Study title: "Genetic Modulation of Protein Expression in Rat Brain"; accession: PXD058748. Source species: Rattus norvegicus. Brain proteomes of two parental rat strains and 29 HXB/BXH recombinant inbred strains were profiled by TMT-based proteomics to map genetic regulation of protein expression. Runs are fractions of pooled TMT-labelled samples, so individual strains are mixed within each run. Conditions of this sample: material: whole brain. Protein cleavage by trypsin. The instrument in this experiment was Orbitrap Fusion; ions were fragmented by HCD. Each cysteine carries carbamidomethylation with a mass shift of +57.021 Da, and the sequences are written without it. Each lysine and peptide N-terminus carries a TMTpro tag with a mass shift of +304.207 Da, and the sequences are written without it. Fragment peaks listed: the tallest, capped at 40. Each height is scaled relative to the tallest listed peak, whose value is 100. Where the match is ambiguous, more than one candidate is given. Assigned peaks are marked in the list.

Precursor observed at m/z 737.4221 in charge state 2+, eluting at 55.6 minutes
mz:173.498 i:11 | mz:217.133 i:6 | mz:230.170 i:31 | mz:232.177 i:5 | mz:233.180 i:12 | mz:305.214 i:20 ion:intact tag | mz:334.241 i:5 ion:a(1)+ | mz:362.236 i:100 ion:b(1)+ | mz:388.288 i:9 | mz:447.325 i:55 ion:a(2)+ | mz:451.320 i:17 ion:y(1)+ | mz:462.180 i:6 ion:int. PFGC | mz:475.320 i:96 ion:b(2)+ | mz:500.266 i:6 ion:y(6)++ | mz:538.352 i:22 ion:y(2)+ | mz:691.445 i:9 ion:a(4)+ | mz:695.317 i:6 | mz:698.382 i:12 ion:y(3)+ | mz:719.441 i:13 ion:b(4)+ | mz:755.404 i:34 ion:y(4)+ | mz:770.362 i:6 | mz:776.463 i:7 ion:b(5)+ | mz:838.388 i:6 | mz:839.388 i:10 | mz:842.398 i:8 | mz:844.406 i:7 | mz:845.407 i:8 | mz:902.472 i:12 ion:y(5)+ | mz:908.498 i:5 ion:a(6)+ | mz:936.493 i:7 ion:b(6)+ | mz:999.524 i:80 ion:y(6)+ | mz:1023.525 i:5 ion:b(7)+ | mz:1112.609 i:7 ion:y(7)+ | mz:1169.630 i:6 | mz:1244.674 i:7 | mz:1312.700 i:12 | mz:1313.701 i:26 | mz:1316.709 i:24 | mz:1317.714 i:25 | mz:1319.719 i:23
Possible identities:
1. GLPFGCSK (99%)
Modified residues: only the fixed ones
Elemental formula: C54[13C]14H110N12[15N]4O17S
Precursor error: -0.7 ppm
Matched intensity: 68%
Cleavages seen: 7 of 7
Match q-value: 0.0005
Observed mass: 1472.830 Da
Order not shown by the fragments: none